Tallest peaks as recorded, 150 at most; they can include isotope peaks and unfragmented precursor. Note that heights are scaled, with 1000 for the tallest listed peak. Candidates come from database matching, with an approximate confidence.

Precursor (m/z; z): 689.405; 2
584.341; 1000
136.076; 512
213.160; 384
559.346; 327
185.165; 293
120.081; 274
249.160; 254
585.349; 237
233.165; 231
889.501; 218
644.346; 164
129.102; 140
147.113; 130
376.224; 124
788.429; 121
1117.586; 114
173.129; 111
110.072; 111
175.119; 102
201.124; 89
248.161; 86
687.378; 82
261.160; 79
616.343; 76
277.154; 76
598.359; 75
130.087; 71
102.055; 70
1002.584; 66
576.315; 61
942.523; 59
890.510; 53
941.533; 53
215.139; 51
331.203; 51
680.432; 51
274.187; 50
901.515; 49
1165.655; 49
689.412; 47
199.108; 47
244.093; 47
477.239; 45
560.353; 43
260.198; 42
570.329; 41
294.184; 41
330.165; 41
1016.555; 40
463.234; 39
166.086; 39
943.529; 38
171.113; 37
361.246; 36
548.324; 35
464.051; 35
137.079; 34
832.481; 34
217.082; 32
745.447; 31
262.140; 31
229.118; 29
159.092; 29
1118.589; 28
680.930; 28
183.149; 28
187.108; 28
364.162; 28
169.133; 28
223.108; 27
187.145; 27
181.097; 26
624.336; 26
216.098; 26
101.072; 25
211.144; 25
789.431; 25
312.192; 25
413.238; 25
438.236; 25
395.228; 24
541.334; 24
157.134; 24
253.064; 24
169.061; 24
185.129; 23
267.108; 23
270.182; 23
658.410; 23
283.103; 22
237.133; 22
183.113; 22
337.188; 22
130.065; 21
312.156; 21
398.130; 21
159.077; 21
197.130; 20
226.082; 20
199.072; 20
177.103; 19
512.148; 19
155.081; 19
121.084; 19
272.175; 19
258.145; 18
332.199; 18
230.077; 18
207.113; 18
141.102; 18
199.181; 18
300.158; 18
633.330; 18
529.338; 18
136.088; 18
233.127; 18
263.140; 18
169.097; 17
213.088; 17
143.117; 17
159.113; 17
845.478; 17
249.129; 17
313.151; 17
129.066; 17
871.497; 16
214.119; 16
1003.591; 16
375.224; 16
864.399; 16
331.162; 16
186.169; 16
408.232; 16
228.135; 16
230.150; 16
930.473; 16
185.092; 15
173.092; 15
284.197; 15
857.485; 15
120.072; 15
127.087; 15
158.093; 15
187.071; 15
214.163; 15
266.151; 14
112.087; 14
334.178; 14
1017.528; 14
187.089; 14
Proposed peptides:
- VLYIGSSVPTITK	almost certain
Formula: C64H108N14O19; Theoretical neutral mass: 1376.7915 Da; Explained intensity: 33%; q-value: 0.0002; Protein match: PID domain-containing protein (CELE_R148.5, H2KZA6); Organism: Caenorhabditis elegans
What each peak is: 129.102 -> y1-H2O; 130.087 -> y1-NH3; 136.076 -> immonium Y; 137.079 -> immonium Y+i; 147.113 -> y1; 185.165 -> a2; 186.169 -> a2+i; 213.160 -> b2; 214.163 -> b2+i; 230.150 -> y2-H2O; 248.161 -> y2; 258.145 -> IGS internal; 294.184 -> PTI-H2O internal; 312.192 -> PTI internal; 331.162 -> GSSV internal; 334.178 -> YIG internal; 361.246 -> y3; 376.224 -> b3; 408.232 -> y8-NH3²⁺; 413.238 -> PTIT internal; 541.334 -> y5-H2O; 559.346 -> y5; 560.353 -> y5+i; 658.410 -> y6; 745.447 -> y7; 832.481 -> y8; 871.497 -> y9-H2O; 889.501 -> y9; 890.510 -> y9+i; 1002.584 -> y10; 1003.591 -> y10+i; 1165.655 -> y11

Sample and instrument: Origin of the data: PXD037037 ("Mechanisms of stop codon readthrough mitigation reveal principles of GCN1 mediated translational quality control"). The study covers Caenorhabditis elegans and Homo sapiens. Protein digestion was performed with trypsin. Acquisition: HCD on Q Exactive HF.